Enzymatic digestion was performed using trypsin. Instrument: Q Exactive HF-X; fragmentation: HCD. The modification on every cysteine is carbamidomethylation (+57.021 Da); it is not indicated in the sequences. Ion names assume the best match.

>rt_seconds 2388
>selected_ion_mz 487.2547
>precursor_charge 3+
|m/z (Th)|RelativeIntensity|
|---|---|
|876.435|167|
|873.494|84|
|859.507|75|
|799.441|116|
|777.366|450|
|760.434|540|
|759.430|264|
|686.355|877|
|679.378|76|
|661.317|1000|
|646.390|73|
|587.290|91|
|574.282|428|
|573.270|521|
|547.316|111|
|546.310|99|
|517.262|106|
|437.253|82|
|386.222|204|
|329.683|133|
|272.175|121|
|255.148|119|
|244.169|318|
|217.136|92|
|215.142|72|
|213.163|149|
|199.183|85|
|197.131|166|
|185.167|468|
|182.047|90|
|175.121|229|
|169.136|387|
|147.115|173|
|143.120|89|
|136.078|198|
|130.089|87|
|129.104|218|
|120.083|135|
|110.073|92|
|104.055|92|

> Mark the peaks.
- M immonium, 104.055
- y(1), 175.121
- y(2)-NH3, 255.148
- y(2), 272.175
- y(3), 386.222
- y(4), 517.262
- b(5), 573.270
- y(5), 574.282
- y(6), 661.317
- b(6), 686.355
- b(7), 799.441

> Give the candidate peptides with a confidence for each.
#1 VSRDDLISGMNPR, probability 99%

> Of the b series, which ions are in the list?
b5, b6 and b7.

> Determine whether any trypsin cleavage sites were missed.
Missed cleavage count: 1; located after R3.